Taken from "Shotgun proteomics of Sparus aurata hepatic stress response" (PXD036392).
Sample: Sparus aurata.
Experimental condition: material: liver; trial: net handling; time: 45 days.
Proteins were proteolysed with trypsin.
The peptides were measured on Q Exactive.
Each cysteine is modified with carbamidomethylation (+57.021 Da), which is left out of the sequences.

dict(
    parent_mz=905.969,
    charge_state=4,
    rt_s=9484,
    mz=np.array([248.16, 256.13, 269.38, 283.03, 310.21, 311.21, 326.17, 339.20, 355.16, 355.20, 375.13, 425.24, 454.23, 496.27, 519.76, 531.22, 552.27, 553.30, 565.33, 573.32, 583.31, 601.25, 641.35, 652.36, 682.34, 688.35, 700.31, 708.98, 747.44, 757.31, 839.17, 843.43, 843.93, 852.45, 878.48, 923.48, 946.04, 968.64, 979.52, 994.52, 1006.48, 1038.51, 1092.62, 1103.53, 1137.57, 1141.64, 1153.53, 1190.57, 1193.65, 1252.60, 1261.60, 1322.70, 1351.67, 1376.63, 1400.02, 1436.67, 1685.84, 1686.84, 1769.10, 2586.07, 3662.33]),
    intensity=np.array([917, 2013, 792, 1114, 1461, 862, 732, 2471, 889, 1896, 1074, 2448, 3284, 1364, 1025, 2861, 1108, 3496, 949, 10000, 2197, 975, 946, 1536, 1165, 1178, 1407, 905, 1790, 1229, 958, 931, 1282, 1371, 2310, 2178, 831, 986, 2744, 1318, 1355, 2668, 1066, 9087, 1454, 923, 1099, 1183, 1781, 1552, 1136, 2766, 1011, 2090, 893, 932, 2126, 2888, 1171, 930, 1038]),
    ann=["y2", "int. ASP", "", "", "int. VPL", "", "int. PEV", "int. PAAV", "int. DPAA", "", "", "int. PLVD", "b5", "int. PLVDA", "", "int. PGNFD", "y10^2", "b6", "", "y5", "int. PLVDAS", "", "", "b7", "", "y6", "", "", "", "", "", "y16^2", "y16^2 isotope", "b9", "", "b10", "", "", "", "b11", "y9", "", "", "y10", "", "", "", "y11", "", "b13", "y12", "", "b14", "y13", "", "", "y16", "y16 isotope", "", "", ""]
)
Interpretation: VDPAAVVEAAAEEVLVTATVPLVDASPGNFDPEVTK (0.90)
Modified residues: none
Formula: C161H258N38O56
Monoisotopic mass: 3619.8509 Da
Explained intensity: 62%
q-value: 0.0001
Protein: Ribosome binding protein 1b (LOC115581698, A0A671V3Q8)
Residues: 149-184
Taxon: Sparus aurata
Order not shown by the fragments: V1-A5, E8-A9, L15-V20, P21-V23, G28-F30, P32-V34, T35-K36